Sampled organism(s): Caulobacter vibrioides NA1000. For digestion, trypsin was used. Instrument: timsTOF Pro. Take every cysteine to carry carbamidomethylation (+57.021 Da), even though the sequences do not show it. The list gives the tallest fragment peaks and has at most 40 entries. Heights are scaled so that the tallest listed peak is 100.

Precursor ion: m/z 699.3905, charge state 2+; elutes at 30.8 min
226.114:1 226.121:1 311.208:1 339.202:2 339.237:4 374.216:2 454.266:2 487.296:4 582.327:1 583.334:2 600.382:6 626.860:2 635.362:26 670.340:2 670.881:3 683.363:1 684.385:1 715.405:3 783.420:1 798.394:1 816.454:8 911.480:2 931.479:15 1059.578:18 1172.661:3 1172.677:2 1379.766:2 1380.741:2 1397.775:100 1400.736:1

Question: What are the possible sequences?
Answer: GAPLKDTDILGAAR
Confidence: 0.99

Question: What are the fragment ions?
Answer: 226.121 -> b3+, 311.208 -> a4+, 339.202 -> b4+, 339.237 -> internal PLK, 374.216 -> y4+, 454.266 -> internal PLKD, 487.296 -> y5+, 582.327 -> b6+, 600.382 -> y6+, 626.860 -> y12-NH3++, 635.362 -> y12++, 670.340 -> internal PLKDTD, 670.881 -> y13++, 683.363 -> b7+, 715.405 -> y7+, 798.394 -> b8+, 816.454 -> y8+, 911.480 -> b9+, 931.479 -> y9+, 1059.578 -> y10+, 1172.661 -> y11+, 1397.775 -> precursor+